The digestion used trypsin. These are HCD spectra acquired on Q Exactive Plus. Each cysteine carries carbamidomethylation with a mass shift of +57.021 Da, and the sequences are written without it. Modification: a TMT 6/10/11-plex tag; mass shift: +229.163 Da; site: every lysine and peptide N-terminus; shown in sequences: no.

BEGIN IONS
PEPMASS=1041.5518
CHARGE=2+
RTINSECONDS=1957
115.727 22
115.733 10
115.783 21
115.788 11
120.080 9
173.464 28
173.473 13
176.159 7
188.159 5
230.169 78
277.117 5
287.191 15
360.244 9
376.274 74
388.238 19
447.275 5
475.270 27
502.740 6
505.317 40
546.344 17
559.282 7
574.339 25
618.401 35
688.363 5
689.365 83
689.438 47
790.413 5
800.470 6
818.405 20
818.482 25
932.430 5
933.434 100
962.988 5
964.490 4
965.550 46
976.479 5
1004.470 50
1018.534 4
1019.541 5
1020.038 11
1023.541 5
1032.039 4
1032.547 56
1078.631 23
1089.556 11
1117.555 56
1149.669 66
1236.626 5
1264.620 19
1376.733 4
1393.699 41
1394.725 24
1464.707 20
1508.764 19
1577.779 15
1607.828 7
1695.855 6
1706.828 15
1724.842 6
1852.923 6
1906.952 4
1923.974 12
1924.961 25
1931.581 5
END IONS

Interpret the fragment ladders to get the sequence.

For the precursor at m/z 1041.5518 in charge state 2+, the neutral mass is 2081.089 Da.

Start at 19.018 (water plus a proton) and follow the y series from the C-terminus:
y1 376.274: +357.256 = K(+229.16)
y2 505.317: +129.043 = E
y3 618.401: +113.084 = L/I
y4 689.438: +71.037 = A
y5 818.482: +129.044 = E
y6 965.550: +147.068 = F
y7 1078.631: +113.081 = L/I
y8 1149.669: +71.038 = A
y? 1508.764: +359.095 = unidentified residues
y? 1607.828: +99.064 = V
How far from the last y ion to MH+? 474.27 = unidentified residues

Reading from the N-terminal end, the b series starts at a proton (1.007):
b1 287.191: +286.184 = G with the terminal +229.16
b2 388.238: +101.047 = T
b3 475.270: +87.032 = S
b4 574.339: +99.069 = V
b5 689.365: +115.026 = D
b6 818.405: +129.040 = E
b7 933.434: +115.029 = D
b8 1004.470: +71.036 = A
b9 1117.555: +113.085 = L/I
b10 1264.620: +147.065 = F
b12 1464.707: +200.087 = a gap consistent with A + E
b13 1577.779: +113.072 = L/I
b14 1706.828: +129.049 = E
Subtract the last b ion from the whole peptide (MH+, less water): 357.26 = K(+229.16)

matched_peptide = GTSVDEDALFEALEK; calculated_mass = 2081.093 Da. These steps cannot tell L from I.

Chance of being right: 99%
Peak assignments: F immonium (120.080), whole tag (230.169), int FE (277.117), b1 (287.191), a2 (360.244), y1 (376.274), b2 (388.238), a3 (447.275), b3 (475.270), y2 (505.317), a4 (546.344), b4 (574.339), y3 (618.401), y10-H2O 2+ (688.363), b5 (689.365), y4 (689.438), a6 (790.413), y5-H2O (800.470), b6 (818.405), y5 (818.482), b7 (933.434), y6 (965.550), a8 (976.479), b8 (1004.470), precursor-H2O 2+ (1032.547), y7 (1078.631), a9 (1089.556), b9 (1117.555), y8 (1149.669), a10 (1236.626), b10 (1264.620), b12 (1464.707), y11 (1508.764), b13 (1577.779), y12 (1607.828), b14 (1706.828)